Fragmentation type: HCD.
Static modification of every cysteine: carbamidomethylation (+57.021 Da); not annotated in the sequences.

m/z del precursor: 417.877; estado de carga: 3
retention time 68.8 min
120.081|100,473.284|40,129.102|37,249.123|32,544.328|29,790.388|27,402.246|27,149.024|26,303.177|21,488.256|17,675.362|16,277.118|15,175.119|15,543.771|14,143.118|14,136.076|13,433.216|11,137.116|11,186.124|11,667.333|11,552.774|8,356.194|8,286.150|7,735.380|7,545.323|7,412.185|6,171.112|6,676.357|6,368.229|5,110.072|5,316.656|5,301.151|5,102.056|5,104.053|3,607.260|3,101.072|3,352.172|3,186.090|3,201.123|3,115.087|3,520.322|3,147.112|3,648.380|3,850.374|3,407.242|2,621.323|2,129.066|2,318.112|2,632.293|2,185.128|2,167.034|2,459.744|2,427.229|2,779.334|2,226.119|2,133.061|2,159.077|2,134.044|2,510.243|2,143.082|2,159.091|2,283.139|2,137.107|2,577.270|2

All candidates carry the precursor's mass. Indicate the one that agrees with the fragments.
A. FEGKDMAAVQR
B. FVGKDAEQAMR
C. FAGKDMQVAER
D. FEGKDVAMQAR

Candidate A.

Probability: 99%
Marked peaks: 101.072 = imm. Q, 102.056 = imm. E, 104.053 = imm. M, 115.087 = int(AA-28), 120.081 = imm. F, 143.082 = int(AA), 143.118 = int(AV-28), 171.112 = int(AV), 175.119 = y1, 186.124 = int(GK), 249.123 = a2, 277.118 = b2, 286.150 = y2-17, 301.151 = int(GKD), 303.177 = y2, 318.112 = int(DMA), 402.246 = y3, 459.744 = y8^2, 473.284 = y4, 488.256 = y9^2, 543.771 = y10-18^2, 552.774 = y10^2, 675.362 = y6, 779.334 = b7, 790.388 = y7, 850.374 = b8